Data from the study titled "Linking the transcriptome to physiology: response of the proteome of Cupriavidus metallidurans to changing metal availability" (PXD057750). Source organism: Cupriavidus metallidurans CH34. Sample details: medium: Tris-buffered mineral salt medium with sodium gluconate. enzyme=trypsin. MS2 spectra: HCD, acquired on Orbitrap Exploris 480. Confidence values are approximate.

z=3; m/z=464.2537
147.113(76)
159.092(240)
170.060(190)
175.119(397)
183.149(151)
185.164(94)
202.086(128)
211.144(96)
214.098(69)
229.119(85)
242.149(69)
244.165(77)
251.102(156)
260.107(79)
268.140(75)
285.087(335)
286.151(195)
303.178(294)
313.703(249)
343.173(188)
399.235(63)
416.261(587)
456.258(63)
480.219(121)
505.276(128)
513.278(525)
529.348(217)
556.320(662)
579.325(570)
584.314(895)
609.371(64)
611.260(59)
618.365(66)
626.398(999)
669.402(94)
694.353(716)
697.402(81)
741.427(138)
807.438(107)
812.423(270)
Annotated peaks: [(175.12, "y(1)+"), (303.18, "y(2)+"), (416.26, "y(3)+"), (579.33, "y(4)+"), (694.35, "y(5)+"), (807.44, "y(6)+"), (343.17, "b(3)+"), (456.26, "b(4)+"), (513.28, "b(5)+"), (584.31, "b(6)+"), (697.40, "b(7)+"), (812.42, "b(8)+"), (286.15, "y(2)-NH3+"), (399.24, "y(3)-NH3+"), (556.32, "a(6)+"), (669.40, "a(7)+"), (229.12, "int. LD"), (242.15, "int. LQ")]
Putative peptide: RGEIGALDYLQR (very strong, 99%)
Monoisotopic mass: 1389.7365 Da; Error: +2.0 ppm; From protein: 5-methyltetrahydropteroyltriglutamate--homocysteine methyltransferase (metE, Q1LEK0); Residues: 456-467; Measured neutral mass: 1389.739 Da; Order not shown by the fragments: R1-E3